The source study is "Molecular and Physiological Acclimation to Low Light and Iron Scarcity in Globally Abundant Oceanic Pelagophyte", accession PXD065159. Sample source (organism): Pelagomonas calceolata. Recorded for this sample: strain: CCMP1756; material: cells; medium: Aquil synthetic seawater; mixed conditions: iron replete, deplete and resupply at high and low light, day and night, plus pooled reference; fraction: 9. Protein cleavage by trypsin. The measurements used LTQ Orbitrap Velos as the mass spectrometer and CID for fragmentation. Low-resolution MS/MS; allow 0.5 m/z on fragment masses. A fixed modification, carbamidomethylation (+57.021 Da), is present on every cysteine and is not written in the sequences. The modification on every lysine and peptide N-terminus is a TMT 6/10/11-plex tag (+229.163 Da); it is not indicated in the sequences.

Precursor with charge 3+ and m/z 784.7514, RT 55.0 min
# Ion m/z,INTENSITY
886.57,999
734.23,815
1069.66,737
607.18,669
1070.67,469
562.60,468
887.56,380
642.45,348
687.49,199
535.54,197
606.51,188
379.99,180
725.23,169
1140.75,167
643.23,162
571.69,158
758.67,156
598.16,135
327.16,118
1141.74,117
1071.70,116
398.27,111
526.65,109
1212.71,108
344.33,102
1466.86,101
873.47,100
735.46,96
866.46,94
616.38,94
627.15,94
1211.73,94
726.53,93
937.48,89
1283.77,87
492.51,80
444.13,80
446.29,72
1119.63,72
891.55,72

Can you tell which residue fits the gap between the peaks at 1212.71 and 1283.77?
Spacing 71.06 -> alanine (A), residue mass 71.04.

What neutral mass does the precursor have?
Computed: 2351.232 Da. Method: (m/z − 1.00728) × 3.

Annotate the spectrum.
y6+ (726.53); y7+ +F (873.47); y9+ +PV (1069.66); y9++ (535.54); y10+ +A (1140.75); y11+ +A (1211.73); y11++ (606.51); y14+ +PSA (1466.86); y14++ (734.23); b4+ (616.38); b5+ +A (687.49); b5++ (344.33); b6++ +A (379.99); b7+ +Q (886.57); b7++ (444.13); b8++ +P (492.51); b10++ +SA (571.69); b11+ +A (1212.71); b11++ (607.18); b12+ +A (1283.77); b10-H2O++ (562.60); b11-H2O++ or y11-NH3++ (598.16); b7+ M+1 (887.56)

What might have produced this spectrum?
1. EASVAAQPSAAAPVFTYSLSR	very strong

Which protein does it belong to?
PDZ domain-containing protein (PCAL00307_LOCUS3633, A0A6S8RT44), residues 247 to 267.

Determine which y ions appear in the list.
y6, y7, y9, y10, y11 and y14.

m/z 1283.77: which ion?
m/z 1283.77: b12+, the first 12 residues (EASVAAQPSAAA), charge 1+.